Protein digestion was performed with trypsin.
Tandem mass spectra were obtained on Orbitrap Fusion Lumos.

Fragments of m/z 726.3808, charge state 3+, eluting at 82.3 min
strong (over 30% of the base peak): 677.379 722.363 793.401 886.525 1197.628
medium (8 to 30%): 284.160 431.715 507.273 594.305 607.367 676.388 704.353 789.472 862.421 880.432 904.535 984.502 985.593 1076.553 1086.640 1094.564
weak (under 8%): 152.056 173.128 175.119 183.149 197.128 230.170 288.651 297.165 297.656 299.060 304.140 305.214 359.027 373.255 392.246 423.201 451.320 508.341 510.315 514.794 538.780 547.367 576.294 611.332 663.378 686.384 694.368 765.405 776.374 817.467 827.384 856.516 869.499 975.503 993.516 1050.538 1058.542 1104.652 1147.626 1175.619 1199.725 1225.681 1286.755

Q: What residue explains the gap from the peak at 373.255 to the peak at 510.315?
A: Observed difference: 137.060. Matching residue: histidine (H). Residue mass: 137.059.

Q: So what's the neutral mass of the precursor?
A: 2176.121 Da, which is the difference m/z − 1.00728 multiplied by 3.

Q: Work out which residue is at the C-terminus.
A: R, arginine.

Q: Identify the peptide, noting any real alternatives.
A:
1. (+304.21)-SDSQASLTVPLS(+79.97)PHVVR (prob. 99%)

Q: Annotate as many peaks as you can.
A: y1 = 175.119, y3 = 373.255, y4 = 510.315, y5 = 607.367, y8 = 984.502, b1 = 392.246, b2 = 507.273, b3 = 594.305, b4 = 722.363, b5 = 793.401, b6 = 880.432, b7 = 993.516, b8 = 1094.564, y6-H3PO4 = 676.388, y7-H3PO4 = 789.472, y8-H3PO4 = 886.525, y9-H3PO4 = 985.593, y10-H3PO4 = 1086.640, y11-H3PO4 = 1199.725, y12-H3PO4 = 1286.755, b3-H2O = 576.294, b4-H2O = 704.353, b5-NH3 = 776.374, b6-H2O = 862.421, b7-H2O = 975.503, b8-H2O = 1076.553, b9-H2O = 1175.619, a4 = 694.368, a5 = 765.405, internal VP = 197.128, tag ion = 305.214

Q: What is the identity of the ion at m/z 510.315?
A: The peak at m/z 510.315 comes from y4, that is, the last 4 residues (HVVR), charge 1+.

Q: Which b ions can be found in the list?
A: b1, b2, b3, b4, b5, b6, b7 and b8.